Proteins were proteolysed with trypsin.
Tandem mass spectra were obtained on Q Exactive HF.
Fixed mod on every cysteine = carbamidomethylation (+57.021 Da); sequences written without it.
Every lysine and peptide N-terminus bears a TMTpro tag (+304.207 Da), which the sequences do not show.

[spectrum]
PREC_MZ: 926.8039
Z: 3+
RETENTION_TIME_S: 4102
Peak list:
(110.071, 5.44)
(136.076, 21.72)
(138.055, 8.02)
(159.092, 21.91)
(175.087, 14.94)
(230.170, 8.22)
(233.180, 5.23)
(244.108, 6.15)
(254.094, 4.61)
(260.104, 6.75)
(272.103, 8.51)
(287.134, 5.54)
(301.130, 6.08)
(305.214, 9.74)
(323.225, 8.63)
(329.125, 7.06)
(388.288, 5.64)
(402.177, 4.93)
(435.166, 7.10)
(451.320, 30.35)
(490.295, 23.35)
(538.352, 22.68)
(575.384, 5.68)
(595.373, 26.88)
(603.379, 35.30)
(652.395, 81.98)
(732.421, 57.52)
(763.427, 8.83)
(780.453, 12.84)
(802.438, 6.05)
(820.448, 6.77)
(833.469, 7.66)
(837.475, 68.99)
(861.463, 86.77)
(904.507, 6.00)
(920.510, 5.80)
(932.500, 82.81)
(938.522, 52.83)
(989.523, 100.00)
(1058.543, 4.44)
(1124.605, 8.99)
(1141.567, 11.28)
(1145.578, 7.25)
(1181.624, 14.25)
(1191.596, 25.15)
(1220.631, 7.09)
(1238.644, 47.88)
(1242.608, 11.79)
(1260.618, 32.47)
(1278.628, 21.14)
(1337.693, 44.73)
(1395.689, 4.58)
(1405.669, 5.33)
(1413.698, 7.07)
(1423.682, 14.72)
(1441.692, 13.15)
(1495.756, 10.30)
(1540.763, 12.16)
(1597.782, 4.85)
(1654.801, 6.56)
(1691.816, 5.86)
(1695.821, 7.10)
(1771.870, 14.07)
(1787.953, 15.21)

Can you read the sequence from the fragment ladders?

Precursor: m/z 926.8039; charge: 3+; neutral mass: 2777.390 Da.

From a start of water plus a proton (19.018), the y ions read from the C-terminal end:
y1 451.320: +432.302 = K(+304.21)
y2 538.352: +87.032 = S
y3 595.373: +57.021 = G
y4 652.395: +57.022 = G
y5 780.453: +128.058 = Q
y6 837.475: +57.022 = G
y7 938.522: +101.047 = T
y8 1124.605: +186.083 = W
y9 1181.624: +57.019 = G
y10 1238.644: +57.020 = G
Going from the last y ion to the whole peptide (MH+): 1539.75 = a stretch that the mass alone does not identify

From a start of one proton (1.007), the b ions read from the N-terminal end:
b2 490.295: +489.288 = a gap consistent with A + N, or G + Q, after taking off the terminal +304.21
b3 603.379: +113.084 = L/I
b4 732.421: +129.042 = E
b5 861.463: +129.042 = E
b6 932.500: +71.037 = A
b7 989.523: +57.023 = G
b(n) 1191.596: +202.073 = a gap consistent with A + M, or D + S
b(n) 1278.628: +87.032 = S
b(n) 1441.692: +163.064 = Y
b(n) 1540.763: +99.071 = V
b(n) 1597.782: +57.019 = G
b(n) 1654.801: +57.019 = G

These singly charged ions give only part of the sequence: <489.288>LEEAG<202.073>SYVGGWTGQGGSK. Any L could be I.

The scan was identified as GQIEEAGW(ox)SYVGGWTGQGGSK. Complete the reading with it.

- (tmtpro)-GQ: calculated 489.287, observed 489.288
- W(ox): calculated 202.074, observed 202.073
Its calculated mass is 2777.391 Da, and the precursor gives 2777.390.

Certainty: 90%
Fragment annotation: 136.076 (Imm-Y), 159.092 (Imm-W), 244.108 (int GW), 260.104 (int GW(ox)), 287.134 (int TGQ), 301.130 (int GGW), 305.214 (whole tag), 402.177 (int GGWT), 451.320 (y1), 490.295 (b2), 538.352 (y2), 575.384 (a3), 595.373 (y3), 603.379 (b3), 652.395 (y4), 732.421 (b4), 763.427 (y5-NH3), 780.453 (y5), 820.448 (y6-NH3), 833.469 (a5), 837.475 (y6), 861.463 (b5), 904.507 (a6), 920.510 (y7-H2O), 932.500 (b6), 938.522 (y7), 989.523 (b7), 1124.605 (y8), 1181.624 (y9), 1191.596 (b8), 1220.631 (y10-H2O), 1238.644 (y10), 1260.618 (b9-H2O), 1278.628 (b9), 1413.698 (a10), 1423.682 (b10-H2O), 1441.692 (b10), 1540.763 (b11), 1597.782 (b12), 1654.801 (b13), 1771.870 (y14-H2O)